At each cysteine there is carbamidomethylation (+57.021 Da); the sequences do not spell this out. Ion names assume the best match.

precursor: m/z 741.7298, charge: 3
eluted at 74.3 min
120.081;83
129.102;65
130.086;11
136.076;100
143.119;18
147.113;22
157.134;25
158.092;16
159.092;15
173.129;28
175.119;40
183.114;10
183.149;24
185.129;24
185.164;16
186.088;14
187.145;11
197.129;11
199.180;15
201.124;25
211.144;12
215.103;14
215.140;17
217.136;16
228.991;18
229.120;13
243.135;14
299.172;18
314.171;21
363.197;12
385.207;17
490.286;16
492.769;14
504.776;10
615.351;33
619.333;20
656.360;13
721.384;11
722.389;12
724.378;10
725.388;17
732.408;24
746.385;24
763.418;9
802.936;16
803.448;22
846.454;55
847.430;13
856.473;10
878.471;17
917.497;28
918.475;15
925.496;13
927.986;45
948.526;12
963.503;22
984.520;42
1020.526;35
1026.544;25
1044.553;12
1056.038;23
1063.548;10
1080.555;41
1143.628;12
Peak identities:
136.08: imm(Y)
129.10: y1-18
1080.56: y9
917.50: y8
1026.54: b10-18
746.39: b14(2+)
732.41: y6
147.11: y1
803.45: y7
314.17: internal ALE
619.33: y5
299.17: internal NAL
385.21: internal PSIS
725.39: b7-18
490.29: y4
802.94: b15(2+)
925.50: b9-18
656.36: b6
1143.63: b11
363.20: b7-18(2+)
1044.55: b10
130.09: y1-17
856.47: b8
Peptide: KTEPSISLSTVYNALETLEK
Chance of being right: 0.99
Formula: C98H163N23O35; Precursor mass error: -0.3 ppm; Intensity explained: 39%; Bond coverage: 10 of 19; Observed mass: 2222.168 Da

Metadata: Experimental condition: organism: Metallosphaera javensis; material: whole cells; treatment: none (host monoculture). The sample was digested using trypsin. MS/MS on Orbitrap Exploris 480, fragmentation by HCD.